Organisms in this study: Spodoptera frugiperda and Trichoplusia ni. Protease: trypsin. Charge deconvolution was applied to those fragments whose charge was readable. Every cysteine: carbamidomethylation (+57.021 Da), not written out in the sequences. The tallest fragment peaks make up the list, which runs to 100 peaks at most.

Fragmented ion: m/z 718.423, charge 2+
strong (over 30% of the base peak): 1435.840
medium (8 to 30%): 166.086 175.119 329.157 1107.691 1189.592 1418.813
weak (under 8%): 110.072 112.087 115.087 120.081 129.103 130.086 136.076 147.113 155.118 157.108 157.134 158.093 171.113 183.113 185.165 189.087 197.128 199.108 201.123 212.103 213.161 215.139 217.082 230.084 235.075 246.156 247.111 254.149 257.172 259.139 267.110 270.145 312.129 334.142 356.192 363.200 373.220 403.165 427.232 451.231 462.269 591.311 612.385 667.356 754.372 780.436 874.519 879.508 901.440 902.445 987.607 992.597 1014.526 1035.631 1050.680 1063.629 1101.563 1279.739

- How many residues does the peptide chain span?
  14 residues.

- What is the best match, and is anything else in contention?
  RGDGPIALVLAPTR
Estimated probability: 99%
Alternative assignments: none close

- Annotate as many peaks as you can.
  112.087: immonium R-NH3
157.108: y1-H2O
158.093: y1-NH3
175.119: y1
259.139: y2-NH3
270.145: int. APT
312.129: b3-NH3
329.157: b3
356.192: y3-NH3
373.220: y3
427.232: y4-NH3
667.356: b7
780.436: b8
879.508: b9
992.597: b10
1035.631: a11
1050.680: y10
1063.629: b11
1107.691: y11
1279.739: y13
1435.840: precursor

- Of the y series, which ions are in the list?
  y1, y3, y10, y11 and y13.

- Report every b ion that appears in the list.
  b3, b7, b8, b9, b10 and b11.

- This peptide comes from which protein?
  RNA helicase (LOC118273073, A0A9R0D9X5, Spodoptera frugiperda), residues 178 to 191; the same sequence is also encoded elsewhere (other genes: 5).